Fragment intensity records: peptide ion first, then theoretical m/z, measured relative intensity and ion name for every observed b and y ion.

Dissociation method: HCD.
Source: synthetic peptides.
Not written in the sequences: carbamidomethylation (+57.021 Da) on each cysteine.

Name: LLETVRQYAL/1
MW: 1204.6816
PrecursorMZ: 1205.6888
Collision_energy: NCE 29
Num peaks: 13
227.175 5 b2
356.218 5 b3
457.266 9 b4
494.261 5 y4
556.334 7 b5
650.362 13 y5
712.435 61 b6
749.430 11 y6
840.494 13 b7
850.478 67 y7
1003.557 11 b8
1074.594 28 b9
1092.605 100 y9

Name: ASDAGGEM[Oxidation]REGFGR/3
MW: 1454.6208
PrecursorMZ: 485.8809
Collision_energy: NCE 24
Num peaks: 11
159.076 10 b2
175.119 2 y1
274.103 7 b3
361.191 2 y6 2+
434.708 7 y7 2+
499.230 3 y8 2+
527.740 21 y9 2+
556.251 100 y10 2+
591.770 45 y11 2+
649.283 44 y12 2+
692.799 15 y13 2+

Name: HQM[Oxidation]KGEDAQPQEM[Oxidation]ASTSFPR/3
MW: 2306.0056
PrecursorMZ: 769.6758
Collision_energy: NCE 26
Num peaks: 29
175.119 1 y1
266.125 2 b2
272.172 7 y2
419.240 3 y3
421.677 2 b7 2+
506.272 2 y4
521.225 23 b9 2+
541.255 2 b4
569.751 3 b10 2+
607.320 2 y5
633.780 100 b11 2+
633.793 100 y11 2+
694.352 8 y6
697.822 5 y12 2+
698.302 10 b12 2+
727.319 2 b6
765.389 11 y7
771.819 8 b13 2+
807.338 3 b14 2+
842.346 2 b7
850.854 2 b15 2+
912.424 8 y8
913.383 6 b8
1021.451 2 y18 2+
1041.442 48 b9
1041.467 48 y9
1169.526 2 y10
1266.553 23 b11
1266.578 23 y11

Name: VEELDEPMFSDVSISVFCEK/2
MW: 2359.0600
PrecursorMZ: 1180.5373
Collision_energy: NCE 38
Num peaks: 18
147.113 5 y1
229.118 100 b2
276.155 14 y2
358.161 69 b3
436.186 50 y3
471.245 4 b4
583.254 63 y4
586.272 9 b5
682.323 16 y5
715.314 2 b6
769.355 54 y6
882.439 13 y7
969.471 25 y8
1068.539 8 y9
1183.566 5 y10
1270.598 8 y11
1417.667 4 y12
1645.760 1 y14

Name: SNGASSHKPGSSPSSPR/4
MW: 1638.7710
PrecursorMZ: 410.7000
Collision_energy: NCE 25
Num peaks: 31
136.589 4 y2 2+
175.119 11 y1
202.082 36 b2
259.104 7 b3
272.148 100 y5 2+
272.172 37 y2
315.664 6 y6 2+
359.204 52 y3
379.532 3 y11 3+
385.183 3 b8 2+
408.542 5 y12 3+
433.709 3 b9 2+
436.217 9 y9 2+
437.553 23 y13 3+
446.236 100 y4
461.232 10 y14 3+
462.220 3 b10 2+
480.239 90 y15 3+
500.265 11 y10 2+
505.736 3 b11 2+
518.254 26 y16 3+
543.289 89 y5
549.252 3 b12 2+
568.794 8 y11 2+
612.310 11 y12 2+
630.321 4 y6
641.295 3 b14 2+
655.826 29 y13 2+
691.345 3 y14 2+
769.359 7 b8
871.427 29 y9

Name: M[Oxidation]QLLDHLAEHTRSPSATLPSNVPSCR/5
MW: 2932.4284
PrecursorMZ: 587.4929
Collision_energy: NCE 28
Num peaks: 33
175.119 2 y1
260.121 25 y4 2+
276.101 2 b2
309.655 1 y5 2+
335.150 1 y2
389.185 2 b3
422.182 8 y3
434.223 1 b7 2+
458.719 2 y8 2+
502.269 1 b4
519.234 100 y4
534.263 1 b9 2+
601.965 1 b16 3+
617.296 2 b5
618.303 4 y5
635.648 13 b17 3+
673.342 8 b18 3+
705.693 2 b19 3+
732.346 2 y6
734.704 3 b20 3+
772.718 2 b21 3+
773.054 2 y21 3+
774.883 1 b13 2+
805.741 1 b22 3+
819.378 1 y7
867.439 1 b7
902.444 2 b16 2+
916.431 1 y8
952.968 10 b17 2+
1009.510 17 b18 2+
1101.552 1 b20 2+
1158.574 1 b21 2+
1159.077 1 y21 2+